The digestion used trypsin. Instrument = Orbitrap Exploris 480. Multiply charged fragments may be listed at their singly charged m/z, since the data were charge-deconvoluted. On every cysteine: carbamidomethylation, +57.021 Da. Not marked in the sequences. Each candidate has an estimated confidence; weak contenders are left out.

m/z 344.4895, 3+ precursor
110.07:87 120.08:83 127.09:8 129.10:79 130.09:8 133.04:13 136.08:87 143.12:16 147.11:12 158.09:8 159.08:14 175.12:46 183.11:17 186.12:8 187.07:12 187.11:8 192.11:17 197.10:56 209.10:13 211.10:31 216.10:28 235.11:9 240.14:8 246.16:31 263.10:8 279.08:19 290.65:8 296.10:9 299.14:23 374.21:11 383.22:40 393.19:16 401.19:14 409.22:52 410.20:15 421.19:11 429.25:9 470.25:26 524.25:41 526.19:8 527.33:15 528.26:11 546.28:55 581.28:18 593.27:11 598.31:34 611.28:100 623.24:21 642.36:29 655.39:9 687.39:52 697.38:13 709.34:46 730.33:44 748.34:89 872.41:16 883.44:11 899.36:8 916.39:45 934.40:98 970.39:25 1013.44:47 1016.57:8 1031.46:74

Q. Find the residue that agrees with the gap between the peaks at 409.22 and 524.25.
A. Delta = 115.03; match: aspartate (D) (residue mass 115.03).

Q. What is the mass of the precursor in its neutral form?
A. Mass (neutral) 1030.447 Da, computed as (m/z − 1.00728) × 3.

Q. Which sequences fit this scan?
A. PDAHSDYAR
Match confidence: secure, 99%

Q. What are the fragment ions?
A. 110.07 Imm-H | 136.08 Imm-Y | 158.09 y1-NH3 | 159.08 int DA-CO | 175.12 y1 | 187.07 int DA | 209.10 int AH | 211.10 b4 2+ | 235.11 int YA | 246.16 y2 | 393.19 a4 | 401.19 y7-H2O 2+ | 409.22 y3 | 410.20 y7 2+ | 421.19 b4 | 524.25 y4 | 593.27 y5-H2O | 611.28 y5 | 623.24 b6 | 730.33 y6-H2O | 748.34 y6 | 916.39 y8-H2O | 934.40 y8 | 1031.46 precursor

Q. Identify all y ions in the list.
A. y1, y2, y3, y4, y5, y6, y7 and y8.

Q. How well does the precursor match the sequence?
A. -0.1 ppm, based on a calculated m/z of 344.4896.

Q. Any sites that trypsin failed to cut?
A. Zero.